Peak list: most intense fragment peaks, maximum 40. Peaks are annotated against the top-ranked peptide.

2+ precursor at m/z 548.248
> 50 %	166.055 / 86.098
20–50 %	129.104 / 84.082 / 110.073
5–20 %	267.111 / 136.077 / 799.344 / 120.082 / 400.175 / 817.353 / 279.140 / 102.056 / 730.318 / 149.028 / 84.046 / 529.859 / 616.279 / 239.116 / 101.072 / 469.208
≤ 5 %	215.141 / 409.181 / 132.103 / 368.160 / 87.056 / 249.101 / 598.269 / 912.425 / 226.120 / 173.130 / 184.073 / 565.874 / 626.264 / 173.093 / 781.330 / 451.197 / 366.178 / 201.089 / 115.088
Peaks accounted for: 166.055 (y1+ +M[Oxidation]), 279.140 (y2+ +I), 267.111 (b2+ +HE), 368.160 (b3+ +T), 469.208 (b4+ +T), 616.279 (b5+ +F), 730.318 (b6+ +N), 817.353 (b7+ +S), 409.181 (b7++), 215.141 (y2-CH4SO+), 249.101 (b2-H2O+), 451.197 (b4-H2O+), 598.269 (b5-H2O+), 799.344 (b7-H2O+), 400.175 (b7-H2O++), 912.425 (b8-H2O+), 239.116 (a2+), 84.046 (Imm-E-H2O), 86.098 (Imm-L/I), 87.056 (Imm-N), 102.056 (Imm-E), 110.073 (Imm-H), 120.082 (Imm-F)
Leading candidate: HETTFNSIM[Oxidation]
Est. probability: 99%
Alternatives: none in contention
Mods: oxidation on M9
Share of listed intensity explained: 69%
Precursor neutral mass: 1094.481 Da
Residues the ladder does not order: H1-E2

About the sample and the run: Sample from Homo sapiens. Conditions of this sample: strain: HAP1; material: cultured cells; extract: HLA class I immunopeptides (W6/32 immunoprecipitation). Note that the peptides were measured with no protease digestion. Measured on Q Exactive HF (HCD).